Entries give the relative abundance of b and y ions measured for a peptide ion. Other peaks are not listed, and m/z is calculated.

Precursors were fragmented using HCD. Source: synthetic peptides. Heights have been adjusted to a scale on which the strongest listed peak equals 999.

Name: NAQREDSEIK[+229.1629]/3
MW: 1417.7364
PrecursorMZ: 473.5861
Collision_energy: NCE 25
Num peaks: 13
186.087 130 b2
245.184 150 y2^2
357.662 40 b6^2
376.276 999 y1
465.699 90 b8^2
489.360 569 y2
553.306 130 y7^2
617.335 450 y8^2
652.854 210 y9^2
705.434 30 y4
714.317 90 b6
801.349 80 b7
930.391 350 b8

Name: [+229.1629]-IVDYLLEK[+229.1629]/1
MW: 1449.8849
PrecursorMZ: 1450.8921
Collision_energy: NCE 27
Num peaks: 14
343.254 70 b1
376.276 659 y1
442.323 150 b2
505.318 450 y2
557.350 529 b3
618.402 380 y3
720.413 260 b4
731.486 220 y4
833.497 629 b5
894.550 999 y5
946.581 669 b6
1009.577 280 y6
1075.624 979 b7
1108.645 240 y7

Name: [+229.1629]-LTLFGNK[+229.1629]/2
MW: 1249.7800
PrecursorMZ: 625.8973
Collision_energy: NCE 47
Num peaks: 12
343.254 999 b1
376.276 370 y1
444.302 829 b2
490.319 130 y2
547.340 290 y3
557.386 260 b3
694.409 190 y4
704.454 80 b4
761.476 50 b5
807.493 60 y5
875.519 20 b6
908.540 50 y6